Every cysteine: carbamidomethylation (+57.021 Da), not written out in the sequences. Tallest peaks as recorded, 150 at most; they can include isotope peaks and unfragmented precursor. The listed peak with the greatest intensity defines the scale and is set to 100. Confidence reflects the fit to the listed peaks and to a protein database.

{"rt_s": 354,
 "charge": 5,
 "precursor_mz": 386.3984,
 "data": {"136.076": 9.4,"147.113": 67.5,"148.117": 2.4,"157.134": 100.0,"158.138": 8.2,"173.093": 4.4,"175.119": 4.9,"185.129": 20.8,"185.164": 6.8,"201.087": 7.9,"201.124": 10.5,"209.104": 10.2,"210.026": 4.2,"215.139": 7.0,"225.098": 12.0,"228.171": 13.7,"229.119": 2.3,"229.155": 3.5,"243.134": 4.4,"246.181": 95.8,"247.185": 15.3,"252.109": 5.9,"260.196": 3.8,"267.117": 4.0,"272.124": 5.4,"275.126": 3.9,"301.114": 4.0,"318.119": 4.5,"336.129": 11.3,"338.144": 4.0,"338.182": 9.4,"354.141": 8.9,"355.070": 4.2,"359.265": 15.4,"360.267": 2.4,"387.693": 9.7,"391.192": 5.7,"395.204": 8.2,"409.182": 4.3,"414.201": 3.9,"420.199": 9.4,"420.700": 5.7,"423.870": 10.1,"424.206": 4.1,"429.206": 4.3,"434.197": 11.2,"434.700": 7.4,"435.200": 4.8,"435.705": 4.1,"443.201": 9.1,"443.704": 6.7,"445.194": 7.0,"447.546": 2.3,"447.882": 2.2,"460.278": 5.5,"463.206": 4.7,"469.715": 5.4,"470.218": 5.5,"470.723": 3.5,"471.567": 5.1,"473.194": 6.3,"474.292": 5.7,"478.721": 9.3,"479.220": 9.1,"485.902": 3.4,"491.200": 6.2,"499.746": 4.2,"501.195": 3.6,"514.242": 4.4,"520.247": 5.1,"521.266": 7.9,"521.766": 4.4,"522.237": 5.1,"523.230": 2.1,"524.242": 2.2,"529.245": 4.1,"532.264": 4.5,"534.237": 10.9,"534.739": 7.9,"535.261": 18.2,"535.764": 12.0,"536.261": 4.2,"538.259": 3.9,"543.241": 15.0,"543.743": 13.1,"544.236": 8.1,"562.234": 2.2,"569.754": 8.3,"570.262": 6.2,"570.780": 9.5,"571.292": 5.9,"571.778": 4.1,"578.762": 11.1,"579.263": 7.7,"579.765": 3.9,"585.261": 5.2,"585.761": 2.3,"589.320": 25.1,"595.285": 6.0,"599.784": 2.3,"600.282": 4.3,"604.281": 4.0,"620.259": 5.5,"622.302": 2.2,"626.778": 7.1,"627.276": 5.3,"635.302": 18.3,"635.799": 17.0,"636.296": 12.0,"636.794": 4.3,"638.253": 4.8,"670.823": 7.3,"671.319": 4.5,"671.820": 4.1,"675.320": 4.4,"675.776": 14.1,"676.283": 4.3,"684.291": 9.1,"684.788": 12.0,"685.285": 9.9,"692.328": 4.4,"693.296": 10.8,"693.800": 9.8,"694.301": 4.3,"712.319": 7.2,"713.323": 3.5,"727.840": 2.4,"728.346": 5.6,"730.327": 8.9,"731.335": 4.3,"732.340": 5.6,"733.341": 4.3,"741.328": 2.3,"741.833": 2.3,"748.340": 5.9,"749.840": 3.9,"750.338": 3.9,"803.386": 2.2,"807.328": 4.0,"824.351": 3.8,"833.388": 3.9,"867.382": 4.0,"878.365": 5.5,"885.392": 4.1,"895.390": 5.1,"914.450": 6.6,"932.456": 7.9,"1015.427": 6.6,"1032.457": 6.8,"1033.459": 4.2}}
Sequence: ALESHHASVHAEANDLVK [99%]
PTMs: none
Chemical formula: C82H130N26O28
Calculated monoisotopic mass: 1926.9548 Da
Neutral mass: 1926.956 Da
Order taken from the database: A1-L2, E3-H5, A7-S8
Peak identities: 147.113 is y1, 148.117 is y1 isotope, 157.134 is a2, 158.138 is a2 isotope, 173.093 is int. AE-CO, 185.129 is b2, 201.087 is int. AE, 201.124 is int. DL-CO, 209.104 is int. HA, 215.139 is int. LE-CO, 225.098 is int. SH, 228.171 is y2-H2O, 229.119 is int. DL, 229.155 is y2-NH3, 243.134 is int. LE, 246.181 is y2, 247.185 is y2 isotope, 272.124 is int. AEA, 275.126 is int. HH, 301.114 is int. AND, 336.129 is int. ESH-H2O, 338.144 is int. HAE, 354.141 is int. ESH, 359.265 is y3, 360.267 is y3 isotope, 395.204 is int. HASV, 409.182 is int. HAEA, 423.870 is b12^3+, 424.206 is b12^3+ isotope, 447.546 is b13^3+, 447.882 is b13^3+ isotope, 474.292 is y4, 491.200 is int. ESHH, 520.247 is b5-H2O, 535.261 is b10^2+, 535.764 is b10^2+ isotope, 536.261 is b10^2+ 2nd isotope, 538.259 is b5, 570.780 is b11^2+, 635.302 is b12^2+, 635.799 is b12^2+ isotope, 636.296 is b12^2+ 2nd isotope, 636.794 is b12^2+ 3rd isotope, 670.823 is b13^2+, 671.319 is b13^2+ isotope, 671.820 is b13^2+ 2nd isotope, 675.320 is b6, 727.840 is b14^2+, 728.346 is b7-H2O, 833.388 is b8, 914.450 is b9-H2O, 932.456 is b9

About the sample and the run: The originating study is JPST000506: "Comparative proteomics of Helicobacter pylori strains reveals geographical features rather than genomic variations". Sample details: organism: Helicobacter pylori. The proteins had been digested by trypsin.